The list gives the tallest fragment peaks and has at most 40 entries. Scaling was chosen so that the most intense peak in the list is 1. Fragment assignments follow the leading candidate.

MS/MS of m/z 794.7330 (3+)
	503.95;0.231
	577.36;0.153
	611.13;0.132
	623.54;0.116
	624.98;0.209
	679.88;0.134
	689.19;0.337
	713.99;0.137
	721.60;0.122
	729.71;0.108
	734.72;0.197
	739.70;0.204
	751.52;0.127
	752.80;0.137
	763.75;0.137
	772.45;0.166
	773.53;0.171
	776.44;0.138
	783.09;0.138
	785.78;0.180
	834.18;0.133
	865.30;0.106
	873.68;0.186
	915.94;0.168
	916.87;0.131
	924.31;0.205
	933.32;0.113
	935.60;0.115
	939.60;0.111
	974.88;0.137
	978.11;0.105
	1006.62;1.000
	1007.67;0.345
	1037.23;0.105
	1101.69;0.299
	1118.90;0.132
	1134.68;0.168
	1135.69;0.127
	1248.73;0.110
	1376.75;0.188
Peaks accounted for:
503.95,y8^2
624.98,b10^2
689.19,b11^2
734.72,y11^2
1006.62,y8
1007.67,y8 iso1
1037.23,b17^2
1101.69,b9
1118.90,b18^2
1134.68,y9
1135.69,y9 iso1
1248.73,b10
1376.75,b11
Putative peptide: SAE[Carbamidomethyl]KEISLWFQPEELVEYK
Reliability: 0.10
Next best: SAEKE[Carbamidomethyl]ISLWFQPEELVEYK (0.10); [Carbamidomethyl]-SAEKEISLWFQPEELVEYK (0.05); SAEK[Carbamidomethyl]EISLWFQPEELVEYK (0.05)

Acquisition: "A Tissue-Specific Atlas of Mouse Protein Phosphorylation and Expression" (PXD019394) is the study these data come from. Species: Mus musculus. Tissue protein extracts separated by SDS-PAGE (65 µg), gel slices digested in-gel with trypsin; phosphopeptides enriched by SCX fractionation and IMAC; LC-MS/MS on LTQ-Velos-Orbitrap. The digestion used trypsin. Fragmentation used: CID. Fragment tolerance: 0.5 m/z.